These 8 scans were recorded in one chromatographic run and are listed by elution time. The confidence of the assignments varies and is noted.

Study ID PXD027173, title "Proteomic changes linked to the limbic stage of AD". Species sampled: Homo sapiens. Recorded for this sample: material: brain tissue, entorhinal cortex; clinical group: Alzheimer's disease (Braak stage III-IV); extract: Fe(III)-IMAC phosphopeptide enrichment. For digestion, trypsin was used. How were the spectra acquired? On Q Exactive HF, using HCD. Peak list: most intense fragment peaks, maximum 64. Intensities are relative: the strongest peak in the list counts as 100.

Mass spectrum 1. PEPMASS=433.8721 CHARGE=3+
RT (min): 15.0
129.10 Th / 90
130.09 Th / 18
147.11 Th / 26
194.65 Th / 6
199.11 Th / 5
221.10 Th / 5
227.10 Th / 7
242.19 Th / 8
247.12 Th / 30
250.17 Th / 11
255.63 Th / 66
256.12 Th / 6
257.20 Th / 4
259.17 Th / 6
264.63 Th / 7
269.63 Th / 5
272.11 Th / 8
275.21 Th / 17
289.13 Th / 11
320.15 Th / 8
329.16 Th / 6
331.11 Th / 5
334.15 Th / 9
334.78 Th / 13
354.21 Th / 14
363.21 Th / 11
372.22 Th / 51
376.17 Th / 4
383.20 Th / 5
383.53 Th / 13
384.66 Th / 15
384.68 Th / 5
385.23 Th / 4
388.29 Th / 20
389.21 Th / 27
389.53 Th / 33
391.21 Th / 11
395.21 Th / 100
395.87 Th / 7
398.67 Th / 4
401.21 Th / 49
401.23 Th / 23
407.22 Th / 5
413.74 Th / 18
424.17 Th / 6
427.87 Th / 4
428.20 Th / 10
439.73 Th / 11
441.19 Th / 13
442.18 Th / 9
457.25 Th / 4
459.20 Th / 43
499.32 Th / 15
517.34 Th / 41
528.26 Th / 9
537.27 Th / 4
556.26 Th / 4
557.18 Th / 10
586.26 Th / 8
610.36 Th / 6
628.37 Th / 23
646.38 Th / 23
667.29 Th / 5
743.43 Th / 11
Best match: KC(cam)ST(ph)PEEIKK (confidence 95%); KC(cam)S(ph)TPEEIKK (confidence 5%)
Calculated monoisotopic mass: 1298.5942 Da
Mass error: +0.2 ppm
Backbone bonds with an ion: 9 of 9
Species: Homo sapiens
Residues whose order the peaks leave open: none
Fragment ions, assuming the first: y1 147.11; y2 275.21; y3 388.29; y3^2+ 194.65; y4 517.34; y4^2+ 259.17; y5 646.38; y6 743.43; y6^2+ 372.22; y9^2+ 586.26; b2 289.13; b3 376.17; b4 557.18; y1-18 129.10; y1-17 130.09; y2-18 257.20; y4-18 499.32; y4-18^2+ 250.17; y5-18 628.37; y6-18^2+ 363.21; y7-98^2+ 413.74; y8-98^2+ 457.25; y9-98^2+ 537.27; b2-17 272.11; b4-98 459.20; b5-98 556.26; b9-98^2+ 528.26; precursor-98^3+ 401.21; precursor-18^3+ 427.87; precursor-17^3+ 428.20; internal PE-28 199.11; internal PE 227.10; internal IK 242.19

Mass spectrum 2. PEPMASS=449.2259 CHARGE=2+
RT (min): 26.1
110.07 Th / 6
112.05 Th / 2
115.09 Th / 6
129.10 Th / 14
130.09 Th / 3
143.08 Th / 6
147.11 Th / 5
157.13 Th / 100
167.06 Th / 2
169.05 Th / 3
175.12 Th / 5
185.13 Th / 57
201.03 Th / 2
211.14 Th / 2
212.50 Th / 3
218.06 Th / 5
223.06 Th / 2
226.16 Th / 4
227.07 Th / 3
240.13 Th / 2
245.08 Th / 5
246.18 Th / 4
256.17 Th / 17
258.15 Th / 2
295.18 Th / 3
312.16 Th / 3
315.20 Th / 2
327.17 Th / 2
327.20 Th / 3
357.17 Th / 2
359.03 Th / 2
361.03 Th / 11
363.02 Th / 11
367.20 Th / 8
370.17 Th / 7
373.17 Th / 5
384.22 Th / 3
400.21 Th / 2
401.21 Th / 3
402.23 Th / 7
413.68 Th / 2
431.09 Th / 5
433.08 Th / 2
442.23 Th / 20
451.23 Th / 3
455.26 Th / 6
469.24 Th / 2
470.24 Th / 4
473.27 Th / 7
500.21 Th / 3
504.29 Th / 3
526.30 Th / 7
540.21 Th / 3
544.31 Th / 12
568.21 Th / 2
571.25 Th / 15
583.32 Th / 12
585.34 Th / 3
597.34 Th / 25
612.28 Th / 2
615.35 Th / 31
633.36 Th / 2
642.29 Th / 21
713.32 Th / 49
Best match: ALAAASS(ph)VK (confidence 75%); ALAAAS(ph)SVK (confidence 25%)
Species: Homo sapiens
Fragment ions, assuming the first: y1 147.11; y2 246.18; y4 500.21; y5 571.25; y6 642.29; y7 713.32; y7^2+ 357.17; b2 185.13; b3 256.17; b4 327.20; y1-18 129.10; y1-17 130.09; y3-98 315.20; y4-98 402.23; y5-98 473.27; y6-98 544.31; y7-98 615.35; a2 157.13; internal AA-28 115.09; internal AA 143.08

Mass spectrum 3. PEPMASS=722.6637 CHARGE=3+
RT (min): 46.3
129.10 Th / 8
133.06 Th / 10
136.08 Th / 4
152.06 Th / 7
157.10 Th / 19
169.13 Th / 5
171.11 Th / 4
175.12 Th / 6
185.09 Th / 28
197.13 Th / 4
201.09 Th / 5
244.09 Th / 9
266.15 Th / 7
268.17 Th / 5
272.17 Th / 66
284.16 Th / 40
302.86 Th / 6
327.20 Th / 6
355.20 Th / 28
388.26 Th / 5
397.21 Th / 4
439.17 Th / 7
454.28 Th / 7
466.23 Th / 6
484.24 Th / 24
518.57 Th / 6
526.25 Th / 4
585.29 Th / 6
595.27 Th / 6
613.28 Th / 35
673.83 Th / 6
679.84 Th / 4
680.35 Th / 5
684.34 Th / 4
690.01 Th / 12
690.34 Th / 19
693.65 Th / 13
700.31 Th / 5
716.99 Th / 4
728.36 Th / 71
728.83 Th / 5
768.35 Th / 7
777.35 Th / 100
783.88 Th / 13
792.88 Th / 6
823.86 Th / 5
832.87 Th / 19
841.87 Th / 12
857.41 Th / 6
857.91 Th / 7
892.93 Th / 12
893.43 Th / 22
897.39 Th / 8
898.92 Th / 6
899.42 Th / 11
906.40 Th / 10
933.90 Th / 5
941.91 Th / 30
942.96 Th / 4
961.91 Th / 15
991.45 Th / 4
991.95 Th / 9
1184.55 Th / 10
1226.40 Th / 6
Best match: SPVAEEPGGGGSSSSEAKLS(ph)PR (confidence 99%)
Calculated monoisotopic mass: 2164.9638 Da
Mass error: +2.5 ppm
Backbone bonds with an ion: 12 of 21
Species: Homo sapiens
Residues whose order the peaks leave open: G9-A17, K18-L19
Fragment ions: y1 175.12; y2 272.17; y3 439.17; y5 680.35; y14^2+ 700.31; y15^2+ 728.83; y16^2+ 777.35; y17^2+ 841.87; y18^2+ 906.40; y19^2+ 941.91; y20^2+ 991.45; y21^3+ 693.65; b2 185.09; b3 284.16; b4 355.20; b5 484.24; b6 613.28; y4-98 454.28; y15-98^2+ 679.84; y16-98^2+ 728.36; y16-18^2+ 768.35; y17-98^2+ 792.88; y17-18^2+ 832.87; y18-98^2+ 857.41; y18-18^2+ 897.39; y19-98^2+ 892.93; b3-18 266.15; b5-18 466.23; b6-18 595.27; b20-98^2+ 898.92; a2 157.10; a4 327.20; a6 585.29; precursor-98^3+ 690.01; precursor-17^3+ 716.99; internal PV-28 169.13; internal VA 171.11; internal PV 197.13; internal AE 201.09; internal PVA 268.17; internal PVAE 397.21; internal PVAEE 526.25; precursor-98^3+ isotope 690.34; y18-98^2+ isotope 857.91; y19-98^2+ isotope 893.43; b20-98^2+ isotope 899.42; y20^2+ isotope 991.95

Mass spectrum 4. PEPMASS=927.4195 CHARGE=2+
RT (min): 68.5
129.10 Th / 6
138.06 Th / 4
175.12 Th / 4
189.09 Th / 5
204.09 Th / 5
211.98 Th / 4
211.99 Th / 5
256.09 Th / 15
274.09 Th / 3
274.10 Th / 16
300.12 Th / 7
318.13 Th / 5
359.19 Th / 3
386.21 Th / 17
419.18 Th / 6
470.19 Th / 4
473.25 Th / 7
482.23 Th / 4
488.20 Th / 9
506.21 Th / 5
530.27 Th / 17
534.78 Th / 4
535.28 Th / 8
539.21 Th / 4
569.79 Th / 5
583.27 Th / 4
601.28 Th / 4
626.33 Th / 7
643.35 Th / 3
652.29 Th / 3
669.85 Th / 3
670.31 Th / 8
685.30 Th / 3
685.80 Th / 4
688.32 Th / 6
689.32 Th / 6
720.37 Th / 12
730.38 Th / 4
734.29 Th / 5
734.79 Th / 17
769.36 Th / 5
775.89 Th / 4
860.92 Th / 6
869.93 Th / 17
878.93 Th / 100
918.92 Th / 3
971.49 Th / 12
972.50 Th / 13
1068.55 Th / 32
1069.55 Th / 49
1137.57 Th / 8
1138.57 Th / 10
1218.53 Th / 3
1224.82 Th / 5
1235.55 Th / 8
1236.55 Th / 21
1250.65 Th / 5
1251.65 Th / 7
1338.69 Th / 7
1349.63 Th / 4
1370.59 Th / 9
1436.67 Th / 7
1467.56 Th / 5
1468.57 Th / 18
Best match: TSETSIS(ph)PPGSSIGSPNR (confidence 99%)
Calculated monoisotopic mass: 1852.8204 Da
Mass error: +2.2 ppm
Backbone bonds with an ion: 13 of 17
Species: Homo sapiens
Residues whose order the peaks leave open: T1-S2, P9-S11, P16-N17
Fragment ions: y1 175.12; y3 386.21; y4 473.25; y5 530.27; y6 643.35; y7 730.38; y10 971.49; y11 1068.55; y11^2+ 534.78; y12 1235.55; b2 189.09; b3 318.13; b4 419.18; b5 506.21; y6-17 626.33; y12-98 1137.57; y13-98 1250.65; b3-18 300.12; b5-18 488.20; b6-18 601.28; b7-98 688.32; y10 isotope 972.50; y12-98 isotope 1138.57; y13-98 isotope 1251.65

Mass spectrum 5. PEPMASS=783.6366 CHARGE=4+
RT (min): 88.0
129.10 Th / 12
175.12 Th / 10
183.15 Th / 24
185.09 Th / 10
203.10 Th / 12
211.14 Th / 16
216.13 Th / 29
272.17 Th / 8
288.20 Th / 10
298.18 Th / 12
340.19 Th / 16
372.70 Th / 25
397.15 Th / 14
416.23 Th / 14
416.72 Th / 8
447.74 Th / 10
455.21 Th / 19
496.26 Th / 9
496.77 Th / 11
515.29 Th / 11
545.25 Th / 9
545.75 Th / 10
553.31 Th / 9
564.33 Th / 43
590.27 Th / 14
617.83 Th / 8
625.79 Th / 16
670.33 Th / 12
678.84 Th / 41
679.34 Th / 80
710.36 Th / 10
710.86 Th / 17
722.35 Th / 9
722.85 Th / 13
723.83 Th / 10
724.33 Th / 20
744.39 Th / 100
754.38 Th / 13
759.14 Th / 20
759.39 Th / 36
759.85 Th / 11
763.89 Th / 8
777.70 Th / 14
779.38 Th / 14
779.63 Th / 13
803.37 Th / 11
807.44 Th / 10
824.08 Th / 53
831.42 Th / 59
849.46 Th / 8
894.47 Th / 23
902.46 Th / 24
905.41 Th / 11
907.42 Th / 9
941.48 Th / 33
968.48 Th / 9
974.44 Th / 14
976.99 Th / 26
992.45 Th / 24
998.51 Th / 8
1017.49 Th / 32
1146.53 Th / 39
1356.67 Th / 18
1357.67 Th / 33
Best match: GIRPGT(ph)PPAHDAPGASVLQNEHSFQAQLR (confidence 90%)
Calculated monoisotopic mass: 3130.5098 Da
Mass error: +2.4 ppm
Backbone bonds with an ion: 7 of 28
Species: Homo sapiens
Residues whose order the peaks leave open: G1-T6, P7-D11, P13-L18, Q19-H22, S23-Q27
Fragment ions: y1 175.12; y2 288.20; y7 849.46; y11 1357.67; y11^2+ 679.34; y17^2+ 941.48; y23^3+ 824.08; b11^2+ 590.27; b12^2+ 625.79; y7-18^2+ 416.23; y7-17^2+ 416.72; y11-18^2+ 670.33; y18-17^2+ 968.48; b6-98 564.33; precursor-98^4+ 759.14; precursor-17^4+ 779.38; precursor-98^4+ isotope 759.39; precursor-17^4+ isotope 779.63

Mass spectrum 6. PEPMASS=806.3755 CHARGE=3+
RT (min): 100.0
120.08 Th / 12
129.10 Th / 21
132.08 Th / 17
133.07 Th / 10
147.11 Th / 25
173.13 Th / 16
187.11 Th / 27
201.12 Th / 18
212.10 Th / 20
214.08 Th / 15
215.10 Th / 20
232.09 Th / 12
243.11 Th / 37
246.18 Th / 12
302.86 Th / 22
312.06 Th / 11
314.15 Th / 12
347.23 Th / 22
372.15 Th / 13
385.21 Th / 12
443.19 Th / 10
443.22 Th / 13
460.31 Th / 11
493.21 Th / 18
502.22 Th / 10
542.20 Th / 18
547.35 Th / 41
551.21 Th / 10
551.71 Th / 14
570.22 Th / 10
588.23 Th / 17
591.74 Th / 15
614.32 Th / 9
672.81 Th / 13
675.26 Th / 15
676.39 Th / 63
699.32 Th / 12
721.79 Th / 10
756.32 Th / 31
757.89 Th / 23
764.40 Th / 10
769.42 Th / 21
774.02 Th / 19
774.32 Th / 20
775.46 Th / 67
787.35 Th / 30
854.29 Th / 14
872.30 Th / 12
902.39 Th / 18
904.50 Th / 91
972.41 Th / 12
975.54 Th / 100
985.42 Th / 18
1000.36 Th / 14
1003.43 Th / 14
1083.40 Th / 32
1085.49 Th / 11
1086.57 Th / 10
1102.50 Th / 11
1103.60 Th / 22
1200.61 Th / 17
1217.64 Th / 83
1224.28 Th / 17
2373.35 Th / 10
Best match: SSGAS(ph)SESVQTVNQAEVESLTVK (confidence 35%); SSGASS(ph)ESVQTVNQAEVESLTVK (confidence 20%); S(ph)SGASSESVQTVNQAEVESLTVK (confidence 20%); SS(ph)GASSESVQTVNQAEVESLTVK (confidence 15%)
Species: Homo sapiens
Fragment ions, assuming the first: y1 147.11; y2 246.18; y3 347.23; y4 460.31; y5 547.35; y6 676.39; y7 775.46; y8 904.50; y9 975.54; y10 1103.60; y11 1217.64; b3 232.09; b9 872.30; b10 1000.36; y1-18 129.10; y10-17 1086.57; y11-17 1200.61; y14-18^2+ 764.40; b3-18 214.08; b5-98 372.15; b7-98 588.23; b8-98 675.26; b9-98 774.32; b9-18 854.29; b10-98 902.39; b11-98 1003.43; b11-18 1083.40; b12-98 1102.50; internal TV-28 173.13; internal SV 187.11; internal TV 201.12; internal NQ 243.11; internal NQA 314.15; internal NQAE 443.19; internal QTVN 443.22

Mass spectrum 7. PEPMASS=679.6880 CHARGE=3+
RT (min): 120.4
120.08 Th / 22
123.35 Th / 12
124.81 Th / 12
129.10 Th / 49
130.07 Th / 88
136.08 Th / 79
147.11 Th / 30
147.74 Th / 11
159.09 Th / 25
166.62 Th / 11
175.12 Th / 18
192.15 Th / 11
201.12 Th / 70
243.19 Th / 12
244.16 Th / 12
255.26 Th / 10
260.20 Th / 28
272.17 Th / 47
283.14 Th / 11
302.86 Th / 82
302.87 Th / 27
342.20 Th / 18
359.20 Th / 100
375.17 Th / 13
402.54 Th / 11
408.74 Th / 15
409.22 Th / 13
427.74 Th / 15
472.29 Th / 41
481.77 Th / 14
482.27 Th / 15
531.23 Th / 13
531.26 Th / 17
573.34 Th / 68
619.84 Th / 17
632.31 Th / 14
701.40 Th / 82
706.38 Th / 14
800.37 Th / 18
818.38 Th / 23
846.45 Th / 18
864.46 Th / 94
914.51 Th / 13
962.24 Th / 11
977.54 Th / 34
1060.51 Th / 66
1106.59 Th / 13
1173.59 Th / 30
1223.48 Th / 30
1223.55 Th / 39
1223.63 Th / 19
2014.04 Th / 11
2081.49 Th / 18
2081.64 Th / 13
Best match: KQS(ph)PPLSLEIYQTLSPR (confidence 95%)
Calculated monoisotopic mass: 2036.0344 Da
Mass error: +3.8 ppm
Backbone bonds with an ion: 10 of 16
Species: Homo sapiens
Residues whose order the peaks leave open: K1-S7
Fragment ions: y1 175.12; y2 272.17; y3 359.20; y4 472.29; y5 573.34; y6 701.40; y7 864.46; y8 977.54; y9 1106.59; b7 818.38; b9 1060.51; b10 1173.59; y6-18^2+ 342.20; y7-18 846.45; b2-18^2+ 120.08; b7-18 800.37; b9-98^2+ 481.77; b11-98^2+ 619.84; internal LS 201.12; imm Y 136.08; b9-98^2+ isotope 482.27

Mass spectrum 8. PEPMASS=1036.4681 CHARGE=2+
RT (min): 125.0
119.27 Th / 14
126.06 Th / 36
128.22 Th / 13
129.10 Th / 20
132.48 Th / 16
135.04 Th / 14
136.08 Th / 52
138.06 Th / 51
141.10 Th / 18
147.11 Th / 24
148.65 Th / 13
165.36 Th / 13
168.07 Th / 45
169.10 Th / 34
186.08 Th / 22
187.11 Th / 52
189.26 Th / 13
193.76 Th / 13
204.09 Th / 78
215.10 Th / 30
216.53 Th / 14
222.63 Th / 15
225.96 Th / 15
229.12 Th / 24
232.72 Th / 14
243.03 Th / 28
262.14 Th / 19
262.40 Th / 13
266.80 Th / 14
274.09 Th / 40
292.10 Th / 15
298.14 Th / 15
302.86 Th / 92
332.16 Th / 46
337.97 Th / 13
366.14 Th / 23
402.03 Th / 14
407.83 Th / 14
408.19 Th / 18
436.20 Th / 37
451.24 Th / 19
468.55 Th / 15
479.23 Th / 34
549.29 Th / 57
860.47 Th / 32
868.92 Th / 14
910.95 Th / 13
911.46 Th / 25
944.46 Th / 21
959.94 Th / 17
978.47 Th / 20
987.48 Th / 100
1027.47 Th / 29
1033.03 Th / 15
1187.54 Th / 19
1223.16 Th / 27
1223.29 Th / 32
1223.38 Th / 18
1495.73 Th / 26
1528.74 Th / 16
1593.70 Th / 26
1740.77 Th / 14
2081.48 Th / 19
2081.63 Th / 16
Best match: APYFSGSSTFS(ph)PTILSSDK (confidence 95%)
Calculated monoisotopic mass: 2070.9187 Da
Mass error: +1.4 ppm
Backbone bonds with an ion: 9 of 18
Species: Homo sapiens
Residues whose order the peaks leave open: A1-P2, S5-F10, P12-I14
Fragment ions: y1 147.11; y2 262.14; y4 436.20; y5 549.29; y8 860.47; y9 1027.47; y15 1593.70; y16 1740.77; b2 169.10; b3 332.16; b4 479.23; y1-18 129.10; y15-98 1495.73; a2 141.10; a4 451.24; precursor-98^2+ 987.48; internal PYF 408.19; imm Y 136.08